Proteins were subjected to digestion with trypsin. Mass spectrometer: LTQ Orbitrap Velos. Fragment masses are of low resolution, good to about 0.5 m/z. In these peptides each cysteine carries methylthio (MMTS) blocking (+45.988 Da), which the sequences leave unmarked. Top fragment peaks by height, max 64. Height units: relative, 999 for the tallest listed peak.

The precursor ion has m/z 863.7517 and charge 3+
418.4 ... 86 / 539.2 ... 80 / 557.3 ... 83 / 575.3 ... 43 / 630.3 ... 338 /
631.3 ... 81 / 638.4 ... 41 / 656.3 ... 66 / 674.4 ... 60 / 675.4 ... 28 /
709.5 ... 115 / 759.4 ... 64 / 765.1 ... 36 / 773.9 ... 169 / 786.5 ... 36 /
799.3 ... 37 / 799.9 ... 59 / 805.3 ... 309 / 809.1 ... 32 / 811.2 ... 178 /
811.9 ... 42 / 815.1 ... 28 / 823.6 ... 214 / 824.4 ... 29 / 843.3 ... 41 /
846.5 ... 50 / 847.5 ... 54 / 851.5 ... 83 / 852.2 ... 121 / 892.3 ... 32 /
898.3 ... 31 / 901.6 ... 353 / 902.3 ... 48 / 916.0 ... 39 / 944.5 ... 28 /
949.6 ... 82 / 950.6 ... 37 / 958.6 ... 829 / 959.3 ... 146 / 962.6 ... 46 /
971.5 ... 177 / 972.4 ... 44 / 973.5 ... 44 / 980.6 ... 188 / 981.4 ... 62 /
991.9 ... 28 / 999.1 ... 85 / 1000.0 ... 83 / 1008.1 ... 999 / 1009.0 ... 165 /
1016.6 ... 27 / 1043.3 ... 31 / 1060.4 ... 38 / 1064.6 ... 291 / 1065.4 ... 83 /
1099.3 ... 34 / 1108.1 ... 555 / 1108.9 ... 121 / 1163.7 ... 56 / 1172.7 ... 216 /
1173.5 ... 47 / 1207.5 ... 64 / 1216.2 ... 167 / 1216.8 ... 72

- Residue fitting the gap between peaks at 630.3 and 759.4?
  Observed difference: 129.1. Matching residue: glutamate (E). Residue mass: 129.0.

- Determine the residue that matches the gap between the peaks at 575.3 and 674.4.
  The step is 99.1; valine (V) has residue mass 99.1 and matches it.

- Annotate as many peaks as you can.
  y4 = 418.4, y6 +PD = 630.3, y7 +E = 759.4, y13++ = 709.5, y14++ +E = 773.9, y15++ +V = 823.6, y17++ +GV = 901.6, y18++ +N = 958.6, y19++ +V = 1008.1, y20++ +L = 1064.6, y21++ +S = 1108.1, y23++ +SE = 1216.2, y23+++ = 811.2, b6 = 575.3, b7 +V = 674.4, b10 +NGV = 944.5, b16++ = 809.1, b18++ +LT = 916.0, b19++ +E = 980.6, y18-H2O++ = 949.6, y19-H2O++ = 999.1, b6-H2O = 557.3, b7-H2O = 656.3, b19-H2O++ = 971.5, b12 or y22++ = 1172.7, y6 isotope = 631.3, b7 isotope = 675.4

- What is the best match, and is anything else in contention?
  SASESLVNGVVEGHYSLTEPDGSVR, 99%

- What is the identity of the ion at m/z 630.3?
  m/z 630.3 corresponds to y6, i.e. the last 6 residues (PDGSVR), charge 1+.

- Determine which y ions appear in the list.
  y4, y6, y7, y13, y14, y15, y17, y18, y19, y20, y21 and y23.

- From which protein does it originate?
  Cuticle protein (BEMITA_LOCUS4223, A0A9P0G4C0), residues 138 to 162.

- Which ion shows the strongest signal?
  You are looking at y19++ at m/z 1008.1, which corresponds to the last 19 residues (VNGVVEGHYSLTEPDGSVR), charge 2+.